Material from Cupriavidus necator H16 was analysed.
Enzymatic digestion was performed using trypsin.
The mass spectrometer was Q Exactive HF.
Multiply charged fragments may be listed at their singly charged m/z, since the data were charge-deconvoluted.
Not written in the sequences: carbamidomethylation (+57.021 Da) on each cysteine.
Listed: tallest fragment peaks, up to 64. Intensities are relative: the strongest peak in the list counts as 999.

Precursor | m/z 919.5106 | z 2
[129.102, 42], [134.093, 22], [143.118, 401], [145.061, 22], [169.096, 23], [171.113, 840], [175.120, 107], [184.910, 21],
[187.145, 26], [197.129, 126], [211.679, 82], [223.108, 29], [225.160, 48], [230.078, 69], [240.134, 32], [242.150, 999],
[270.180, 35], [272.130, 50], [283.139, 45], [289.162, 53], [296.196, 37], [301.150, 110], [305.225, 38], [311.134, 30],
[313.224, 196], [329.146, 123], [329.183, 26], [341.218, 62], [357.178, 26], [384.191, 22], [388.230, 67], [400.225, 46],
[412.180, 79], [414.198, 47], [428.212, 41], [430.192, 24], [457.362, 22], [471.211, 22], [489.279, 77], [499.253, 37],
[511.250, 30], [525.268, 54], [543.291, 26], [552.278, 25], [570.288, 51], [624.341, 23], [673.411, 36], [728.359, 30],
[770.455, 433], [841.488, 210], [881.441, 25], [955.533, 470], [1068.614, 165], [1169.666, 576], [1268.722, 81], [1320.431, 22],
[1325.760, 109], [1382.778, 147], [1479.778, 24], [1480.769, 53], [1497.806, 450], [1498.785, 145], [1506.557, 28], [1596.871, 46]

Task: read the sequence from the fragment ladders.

With a charge of 2+, the precursor at m/z 919.5106 amounts to 1837.007 Da as a neutral molecule.

The y ladder begins at 19.018 (water plus a proton) and is read from the C-terminus:
y1 175.120: +156.102 = R
y2 289.162: +114.042 = N
y3 388.230: +99.068 = V
y4 489.279: +101.049 = T
y? 770.455: +281.176 = an unread stretch
y? 841.488: +71.033 = A
y? 955.533: +114.045 = N
y? 1068.614: +113.081 = L/I
y? 1169.666: +101.052 = T
y? 1268.722: +99.056 = V
y? 1325.760: +57.038 = G
y? 1382.778: +57.018 = G
y? 1497.806: +115.028 = a mass that would fit D
y? 1596.871: +99.065 = V
What is left from the last y ion to MH+: 241.14 = perhaps L/I + Q (order unknown)

b series, reading in from the N-terminus, initial value a proton (1.007):
b2 171.113: +170.106 = perhaps A + V, or G + L/I (order unknown)
b3 242.150: +71.037 = A
b4 341.218: +99.068 = V
b? 570.288: +229.070 = perhaps D + N (order unknown)

Partial sequence: <170.106>AV<115.028>GGVTLNA<281.176>TVNR. L stands for leucine or isoleucine, which have the same mass.

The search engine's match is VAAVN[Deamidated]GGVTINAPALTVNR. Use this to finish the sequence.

170.106 = VA (calculated 170.106)
115.028 = N[Deamidated] (calculated 115.027)
281.176 = PAL (calculated 281.174)
Total: 1837.006 Da calculated, 1837.007 Da from the precursor.

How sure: 99%
Marked peaks:
143.12  a2
169.10  int. AP
171.11  b2
175.12  y1
230.08  int. N[Deamidated]GG
240.13  int. APA
242.15  b3
283.14  int. NAP
289.16  y2
313.22  a4
329.15  int. VN[Deamidated]GG
329.18  int. TIN
341.22  b4
357.18  int. AAVN[Deamidated]
388.23  y3
489.28  y4
552.28  b7-H2O
570.29  b7
770.46  y7
841.49  y8
955.53  y9
1068.61  y10
1169.67  y11
1268.72  y12
1325.76  y13
1382.78  y14
1480.77  y15-NH3
1497.81  y15
1596.87  y16